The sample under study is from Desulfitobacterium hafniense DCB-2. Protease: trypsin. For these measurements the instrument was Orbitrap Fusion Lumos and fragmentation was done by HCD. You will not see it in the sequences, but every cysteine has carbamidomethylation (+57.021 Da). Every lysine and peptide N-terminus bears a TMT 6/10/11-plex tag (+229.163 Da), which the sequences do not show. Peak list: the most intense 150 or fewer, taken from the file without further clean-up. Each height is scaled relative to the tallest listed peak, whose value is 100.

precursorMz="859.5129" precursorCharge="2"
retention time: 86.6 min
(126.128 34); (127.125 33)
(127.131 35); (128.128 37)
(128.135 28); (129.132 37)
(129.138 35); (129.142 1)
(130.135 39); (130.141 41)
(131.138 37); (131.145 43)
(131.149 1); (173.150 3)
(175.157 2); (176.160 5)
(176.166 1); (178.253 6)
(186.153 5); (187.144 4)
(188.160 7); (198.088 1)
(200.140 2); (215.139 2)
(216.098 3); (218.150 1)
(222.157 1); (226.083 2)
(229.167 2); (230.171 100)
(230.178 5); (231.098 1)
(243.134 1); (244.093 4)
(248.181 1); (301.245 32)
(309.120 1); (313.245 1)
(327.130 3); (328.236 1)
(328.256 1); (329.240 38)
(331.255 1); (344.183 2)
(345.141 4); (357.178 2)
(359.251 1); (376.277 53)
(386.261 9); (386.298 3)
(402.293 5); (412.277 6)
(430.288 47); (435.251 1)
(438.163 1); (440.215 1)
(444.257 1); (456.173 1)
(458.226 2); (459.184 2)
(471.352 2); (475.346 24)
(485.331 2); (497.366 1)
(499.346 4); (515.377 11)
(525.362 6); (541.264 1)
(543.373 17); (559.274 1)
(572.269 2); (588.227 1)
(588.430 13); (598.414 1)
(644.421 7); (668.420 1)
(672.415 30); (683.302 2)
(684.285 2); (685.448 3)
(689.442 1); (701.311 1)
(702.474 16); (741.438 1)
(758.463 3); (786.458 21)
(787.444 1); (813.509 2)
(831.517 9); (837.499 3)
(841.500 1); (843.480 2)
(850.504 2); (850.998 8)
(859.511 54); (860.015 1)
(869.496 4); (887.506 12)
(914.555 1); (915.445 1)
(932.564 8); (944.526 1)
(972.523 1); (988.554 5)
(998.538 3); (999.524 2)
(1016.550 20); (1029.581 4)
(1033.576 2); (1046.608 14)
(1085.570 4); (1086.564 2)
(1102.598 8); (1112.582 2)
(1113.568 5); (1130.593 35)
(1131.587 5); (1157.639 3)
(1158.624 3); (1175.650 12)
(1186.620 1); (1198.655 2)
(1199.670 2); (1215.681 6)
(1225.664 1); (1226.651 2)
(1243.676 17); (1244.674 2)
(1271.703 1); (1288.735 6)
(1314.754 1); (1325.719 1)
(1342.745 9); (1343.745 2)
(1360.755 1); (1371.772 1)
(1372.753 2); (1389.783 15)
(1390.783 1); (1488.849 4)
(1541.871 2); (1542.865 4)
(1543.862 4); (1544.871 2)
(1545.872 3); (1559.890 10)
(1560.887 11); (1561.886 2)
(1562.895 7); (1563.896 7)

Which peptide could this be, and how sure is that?
VTIENTENLVK
Confidence: 0.99

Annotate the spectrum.
126.128 → tag reporter
127.125 → tag reporter
127.131 → tag reporter
128.128 → tag reporter
128.135 → tag reporter
129.132 → tag reporter
129.138 → tag reporter
129.142 → tag reporter
130.135 → tag reporter
130.141 → tag reporter
131.138 → tag reporter
131.145 → tag reporter
131.149 → tag reporter
187.144 → int. TI-CO
198.088 → int. NT-H2O
215.139 → int. TI
216.098 → int. NT
226.083 → int. EN-H2O
230.171 → tag ion
231.098 → int. TE
243.134 → int. IE
244.093 → int. EN
301.245 → a(1)
327.130 → int. ENT-H2O
329.240 → b(1)
344.183 → int. TIE
345.141 → int. ENT
357.178 → int. IEN
359.251 → y(1)-NH3
376.277 → y(1)
402.293 → a(2)
412.277 → b(2)-H2O
430.288 → b(2)
458.226 → int. TIEN
459.184 → int. NTEN
475.346 → y(2)
515.377 → a(3)
525.362 → b(3)-H2O
543.373 → b(3)
588.430 → y(3)
644.421 → a(4)
672.415 → b(4)
685.448 → y(4)-NH3
702.474 → y(4)
758.463 → a(5)
786.458 → b(5)
813.509 → y(5)-H2O
831.517 → y(5)
850.504 → p-H2O^2+
850.998 → p-NH3^2+
859.511 → p^2+
860.015 → p^2+ iso1
869.496 → b(6)-H2O
887.506 → b(6)
914.555 → y(6)-H2O
932.564 → y(6)
988.554 → a(7)
998.538 → b(7)-H2O
999.524 → b(7)-NH3
1016.550 → b(7)
1029.581 → y(7)-NH3
1046.608 → y(7)
1102.598 → a(8)
1112.582 → b(8)-H2O
1113.568 → b(8)-NH3
1130.593 → b(8)
1131.587 → b(8) iso1
1157.639 → y(8)-H2O
1158.624 → y(8)-NH3
1175.650 → y(8)
1215.681 → a(9)
1225.664 → b(9)-H2O
1226.651 → b(9)-NH3
1243.676 → b(9)
1244.674 → b(9) iso1
1271.703 → y(9)-NH3
1288.735 → y(9)
1314.754 → a(10)
1325.719 → b(10)-NH3
1342.745 → b(10)
1343.745 → b(10) iso1
1371.772 → y(10)-H2O
1372.753 → y(10)-NH3
1389.783 → y(10)
1390.783 → y(10) iso1

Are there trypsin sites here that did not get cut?
No.

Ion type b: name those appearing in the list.
b1, b2, b3, b4, b5, b6, b7, b8, b9 and b10.

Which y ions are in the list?
y1, y2, y3, y4, y5, y6, y7, y8, y9 and y10.

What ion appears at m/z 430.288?
The identity of the m/z 430.288 peak is b(2): the first 2 residues (VT), charge 1+.